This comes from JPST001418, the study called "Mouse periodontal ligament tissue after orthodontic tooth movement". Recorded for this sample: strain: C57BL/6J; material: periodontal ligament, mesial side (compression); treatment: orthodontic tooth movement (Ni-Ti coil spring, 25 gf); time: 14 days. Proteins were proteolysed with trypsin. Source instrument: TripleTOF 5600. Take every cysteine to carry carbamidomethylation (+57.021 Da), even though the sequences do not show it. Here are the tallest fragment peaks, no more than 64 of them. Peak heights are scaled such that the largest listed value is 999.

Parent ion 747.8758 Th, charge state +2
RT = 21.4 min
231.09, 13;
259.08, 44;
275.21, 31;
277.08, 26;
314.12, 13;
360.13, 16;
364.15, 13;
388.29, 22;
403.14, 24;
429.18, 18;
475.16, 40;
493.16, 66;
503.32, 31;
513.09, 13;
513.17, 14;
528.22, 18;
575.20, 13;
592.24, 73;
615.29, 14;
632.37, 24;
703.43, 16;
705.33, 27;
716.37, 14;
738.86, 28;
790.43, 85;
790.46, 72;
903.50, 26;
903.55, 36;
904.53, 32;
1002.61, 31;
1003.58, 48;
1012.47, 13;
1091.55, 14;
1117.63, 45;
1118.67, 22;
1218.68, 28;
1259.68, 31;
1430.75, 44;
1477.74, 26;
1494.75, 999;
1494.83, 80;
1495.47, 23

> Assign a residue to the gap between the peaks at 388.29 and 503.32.
Measured gap 115.03 versus residue mass 115.03: a match to aspartate (D).

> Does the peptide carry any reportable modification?
Yes, acetylation on the N-terminus and oxidation on M2.

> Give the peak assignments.
275.21,y_2 +KK
388.29,y_3 +I
503.32,y_4 +D
790.43,y_7 +SAE
277.08,b_2 +(+42.01)-SM(+15.99)
493.16,b_4 +TD
738.86,precursor-H2O(2+)

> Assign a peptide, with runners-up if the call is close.
(+42.01)-SM(+15.99)TDVLSAEDIKK
Reliability: near certain

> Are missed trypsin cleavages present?
The number of missed sites is 1: after K12.

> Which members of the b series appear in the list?
b2 and b4.

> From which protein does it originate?
Parvalbumin alpha (Pvalb, P32848), residues 2 to 14.